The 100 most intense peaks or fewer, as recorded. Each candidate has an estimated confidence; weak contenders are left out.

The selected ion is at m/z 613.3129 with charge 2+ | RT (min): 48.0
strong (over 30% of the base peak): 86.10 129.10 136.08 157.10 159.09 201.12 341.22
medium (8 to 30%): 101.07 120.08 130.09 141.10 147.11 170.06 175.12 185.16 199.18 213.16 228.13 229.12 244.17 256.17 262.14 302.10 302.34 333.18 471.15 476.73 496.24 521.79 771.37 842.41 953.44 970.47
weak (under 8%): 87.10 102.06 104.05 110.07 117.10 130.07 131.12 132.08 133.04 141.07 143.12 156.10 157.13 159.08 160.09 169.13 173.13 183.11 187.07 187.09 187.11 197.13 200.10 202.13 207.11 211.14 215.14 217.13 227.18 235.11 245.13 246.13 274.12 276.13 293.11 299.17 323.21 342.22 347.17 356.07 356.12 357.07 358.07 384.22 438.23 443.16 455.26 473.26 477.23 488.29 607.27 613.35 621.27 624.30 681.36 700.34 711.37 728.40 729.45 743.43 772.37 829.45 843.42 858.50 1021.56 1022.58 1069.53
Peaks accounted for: 147.11 y(1) +K, 262.14 y(2) +D, 333.18 y(3) +A, 496.24 y(4) +Y, 624.30 y(5) +Q, 771.37 y(6) +F, 842.41 y(7) +A, 970.47 y(8) +Q, 1069.53 y(9) +V, 157.10 b(1) +(+43.01)-L, 256.17 b(2) +V, 384.22 b(3) +Q, 455.26 b(4) +A, 130.09 y(1)-17, 607.27 y(5)-17, 953.44 y(8)-17, 476.73 y(8)-18(2+), 438.23 b(4)-17, 129.10 a(1), 159.08 internal-AD-28, 187.07 internal-AD, 200.10 internal-QA, 207.11 internal-YA-28, 228.13 internal-VQ, 235.11 internal-YA, 276.13 internal-FQ, 299.17 internal-VQA, 347.17 internal-QAF, 86.10 Imm-L/I, 101.07 Imm-Q, 120.08 Imm-F, 136.08 Imm-Y, 87.10 Imm-L/I isotope, 477.23 y(8)-18(2+) isotope, 772.37 y(6) isotope, 843.42 y(7) isotope
Leading candidate: (+43.01)-LVQAFQYADK
Confidence: 85%
Chemical formula: C56H84N14O17; From protein: Peroxiredoxin / Thioredoxin peroxidase (QR46_0018, A0A132P0L8); Protein's organism: Giardia duodenalis; Measured neutral mass: 1224.611 Da

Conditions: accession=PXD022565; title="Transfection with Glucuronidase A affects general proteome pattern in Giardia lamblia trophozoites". Sample organism: Giardia duodenalis assemblage B. Recorded for this sample: strain: WBC6; material: trophozoites; genotype: wild type (untransfected); medium: modified TYI-S-33. The peptides result from digestion with trypsin. The spectra come from Q Exactive HF, and fragmentation was by HCD.